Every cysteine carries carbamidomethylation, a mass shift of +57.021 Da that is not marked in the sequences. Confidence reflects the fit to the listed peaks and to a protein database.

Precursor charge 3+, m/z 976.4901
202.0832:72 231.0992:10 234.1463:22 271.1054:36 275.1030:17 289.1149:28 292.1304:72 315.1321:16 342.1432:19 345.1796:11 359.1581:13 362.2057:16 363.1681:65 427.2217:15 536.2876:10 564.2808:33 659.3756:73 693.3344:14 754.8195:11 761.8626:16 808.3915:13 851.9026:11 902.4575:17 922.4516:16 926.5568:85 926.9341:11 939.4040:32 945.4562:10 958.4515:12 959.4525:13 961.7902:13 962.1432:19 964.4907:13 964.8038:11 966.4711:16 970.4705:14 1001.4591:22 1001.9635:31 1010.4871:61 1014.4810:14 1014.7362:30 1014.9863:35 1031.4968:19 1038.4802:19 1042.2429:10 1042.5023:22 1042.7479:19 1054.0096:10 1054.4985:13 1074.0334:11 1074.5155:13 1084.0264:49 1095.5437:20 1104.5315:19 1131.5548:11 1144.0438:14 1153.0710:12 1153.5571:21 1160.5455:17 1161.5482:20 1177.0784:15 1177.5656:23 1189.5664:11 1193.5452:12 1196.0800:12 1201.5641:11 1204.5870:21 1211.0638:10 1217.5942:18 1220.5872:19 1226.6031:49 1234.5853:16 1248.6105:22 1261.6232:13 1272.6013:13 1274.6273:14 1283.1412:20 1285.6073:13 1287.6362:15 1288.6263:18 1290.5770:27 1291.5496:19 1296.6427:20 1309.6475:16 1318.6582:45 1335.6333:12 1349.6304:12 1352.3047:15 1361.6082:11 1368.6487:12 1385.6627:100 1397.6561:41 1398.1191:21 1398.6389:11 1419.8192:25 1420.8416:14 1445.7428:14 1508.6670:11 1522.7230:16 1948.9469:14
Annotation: {"926.5568": "y8", "1419.8192": "y12", "1095.5437": "y19²⁺", "1153.0710": "y20²⁺ +D", "1226.6031": "y21²⁺ +F", "1283.1412": "y22²⁺ +I", "1318.6582": "y23²⁺ +A", "292.1304": "b2 +YQ", "363.1681": "b3 +A", "1054.4985": "b9", "1001.4591": "b17²⁺", "1144.0438": "y20-H2O²⁺", "1217.5942": "y21-H2O²⁺", "1274.6273": "y22-NH3²⁺", "1309.6475": "y23-H2O²⁺", "275.1030": "b2-NH3", "970.4705": "parent-H2O³⁺", "1001.9635": "b17²⁺ 13C"}
Top hit: YQAIFDNTTSLTDKHLDPIRENLGK with a potassium ion in place of a proton (+37.956 Da); the site is not settled (40%)
Observed mass: 2926.448 Da

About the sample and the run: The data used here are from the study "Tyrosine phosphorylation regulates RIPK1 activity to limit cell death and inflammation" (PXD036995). The sample was obtained from Homo sapiens. Sample details: strain: HEK293T; material: cells; genotype: overexpression of Flag-tagged human RIPK1; treatment: anti-Flag pull-down of Flag-RIPK1; extract: anti-Flag immunoprecipitate, in-gel tryptic digest. Proteins were proteolysed with trypsin. Acquisition details: instrument Orbitrap Fusion, fragmentation HCD.